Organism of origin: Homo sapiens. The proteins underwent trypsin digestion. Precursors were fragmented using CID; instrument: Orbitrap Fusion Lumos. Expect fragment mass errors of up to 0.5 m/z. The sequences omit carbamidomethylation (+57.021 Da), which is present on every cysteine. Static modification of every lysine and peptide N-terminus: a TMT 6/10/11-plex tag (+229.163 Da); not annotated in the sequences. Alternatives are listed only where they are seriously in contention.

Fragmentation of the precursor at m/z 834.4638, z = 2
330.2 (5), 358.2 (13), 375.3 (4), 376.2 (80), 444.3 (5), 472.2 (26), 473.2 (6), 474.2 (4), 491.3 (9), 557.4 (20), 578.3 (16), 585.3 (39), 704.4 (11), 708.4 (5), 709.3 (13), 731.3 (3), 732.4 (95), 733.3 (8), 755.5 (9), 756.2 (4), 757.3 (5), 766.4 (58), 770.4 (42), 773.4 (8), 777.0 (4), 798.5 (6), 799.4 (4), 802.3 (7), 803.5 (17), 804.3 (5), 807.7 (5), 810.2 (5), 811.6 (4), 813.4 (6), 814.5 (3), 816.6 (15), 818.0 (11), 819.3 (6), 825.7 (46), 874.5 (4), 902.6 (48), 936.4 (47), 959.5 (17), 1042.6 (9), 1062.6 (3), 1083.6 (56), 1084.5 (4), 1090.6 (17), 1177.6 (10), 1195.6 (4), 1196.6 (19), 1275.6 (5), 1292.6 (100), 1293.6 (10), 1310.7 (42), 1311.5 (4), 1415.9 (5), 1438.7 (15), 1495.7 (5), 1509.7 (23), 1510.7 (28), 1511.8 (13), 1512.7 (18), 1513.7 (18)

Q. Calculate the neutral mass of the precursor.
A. M = (m/z − 1.00728) × 2 = 1666.913 Da.

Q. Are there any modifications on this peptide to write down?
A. Negative.

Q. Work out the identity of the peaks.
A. y1 = 376.2; y2 = 491.3; y3 = 578.3; y4 = 709.3; y5 = 766.4; y7 = 936.4; y8 = 1083.6; y9 = 1196.6; y10 = 1310.7; b1 = 358.2; b2 = 472.2; b3 = 585.3; b4 = 732.4; b6 = 902.6; b7 = 959.5; b8 = 1090.6; b9 = 1177.6; b10 = 1292.6; b5-H2O = 813.4; b10-NH3 = 1275.6; a1 = 330.2; a2 = 444.3; a3 = 557.4; a4 = 704.4; a5 = 803.5; a6 = 874.5; a8 = 1062.6; precursor-H2O^2 = 825.7; b4 iso1 = 733.3; y8 iso1 = 1084.5; y10 iso1 = 1311.5

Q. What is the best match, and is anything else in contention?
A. QNLFVAGMSDK
Estimated confidence: almost certain

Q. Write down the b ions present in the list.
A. b1, b2, b3, b4, b6, b7, b8, b9 and b10.

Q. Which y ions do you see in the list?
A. y1, y2, y3, y4, y5, y7, y8, y9 and y10.

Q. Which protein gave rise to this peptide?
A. Pre-mRNA-processing factor 17 (CDC40, O60508), residues 388 to 398.

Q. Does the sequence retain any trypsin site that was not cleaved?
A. Zero missed sites.